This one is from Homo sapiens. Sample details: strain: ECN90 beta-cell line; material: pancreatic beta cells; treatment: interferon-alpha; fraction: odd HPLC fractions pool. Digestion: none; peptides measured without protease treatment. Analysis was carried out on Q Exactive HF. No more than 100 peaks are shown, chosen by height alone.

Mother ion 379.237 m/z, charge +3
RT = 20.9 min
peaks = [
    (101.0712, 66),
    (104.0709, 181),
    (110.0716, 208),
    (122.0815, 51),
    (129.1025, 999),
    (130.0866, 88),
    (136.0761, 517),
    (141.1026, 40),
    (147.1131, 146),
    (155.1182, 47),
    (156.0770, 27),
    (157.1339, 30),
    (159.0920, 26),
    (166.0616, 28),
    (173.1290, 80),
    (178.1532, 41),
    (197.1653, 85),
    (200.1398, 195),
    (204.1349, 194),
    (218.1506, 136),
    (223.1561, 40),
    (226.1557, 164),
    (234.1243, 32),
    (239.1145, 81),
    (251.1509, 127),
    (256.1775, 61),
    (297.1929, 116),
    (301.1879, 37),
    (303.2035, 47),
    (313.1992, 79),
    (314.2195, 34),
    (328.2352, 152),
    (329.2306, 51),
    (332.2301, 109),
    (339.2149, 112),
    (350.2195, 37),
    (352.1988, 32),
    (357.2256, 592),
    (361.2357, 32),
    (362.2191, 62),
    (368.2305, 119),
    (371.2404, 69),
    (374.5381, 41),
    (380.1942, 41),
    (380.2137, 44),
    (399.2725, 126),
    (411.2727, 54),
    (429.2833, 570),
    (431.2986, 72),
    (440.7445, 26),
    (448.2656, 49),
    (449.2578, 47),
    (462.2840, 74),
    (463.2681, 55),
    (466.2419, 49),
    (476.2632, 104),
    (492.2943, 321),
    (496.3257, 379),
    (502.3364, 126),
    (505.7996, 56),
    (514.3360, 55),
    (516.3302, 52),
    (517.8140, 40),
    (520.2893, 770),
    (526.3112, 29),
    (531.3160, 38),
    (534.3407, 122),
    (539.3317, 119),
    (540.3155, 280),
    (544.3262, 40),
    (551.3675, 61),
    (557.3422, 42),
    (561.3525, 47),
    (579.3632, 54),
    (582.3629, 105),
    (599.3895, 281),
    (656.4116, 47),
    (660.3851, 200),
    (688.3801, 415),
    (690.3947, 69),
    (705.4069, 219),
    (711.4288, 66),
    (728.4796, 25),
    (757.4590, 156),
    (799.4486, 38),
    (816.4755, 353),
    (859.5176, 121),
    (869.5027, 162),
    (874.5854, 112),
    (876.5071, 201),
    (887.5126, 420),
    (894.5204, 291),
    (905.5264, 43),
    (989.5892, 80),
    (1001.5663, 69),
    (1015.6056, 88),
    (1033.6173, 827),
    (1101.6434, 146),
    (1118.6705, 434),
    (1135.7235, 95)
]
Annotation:
147.1131: y1+
204.1349: y2+
332.2301: y3+
429.2833: y4+
557.3422: y5+
656.4116: y6+
757.4590: y7+
894.5204: y8+
579.3632: b5+
989.5892: b9+
129.1025: y1-H2O+
130.0866: y1-NH3+
314.2195: y3-H2O+
411.2727: y4-H2O+
540.3155: y5-NH3+
876.5071: y8-H2O+
361.2357: b3-H2O+
362.2191: b3-NH3+
462.2840: b4-H2O+
463.2681: b4-NH3+
561.3525: b5-H2O+
690.3947: b6-NH3+
551.3675: a5+
101.0712: Q immonium
110.0716: H immonium
Best match: KLHTVQPKGK
Probability correct: 0.99
Mods: none | Molecular formula: C51H90N16O13 | Explained intensity: 28% | Cleavages seen: 8 of 9 | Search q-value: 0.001 | Neutral mass: 1134.689 Da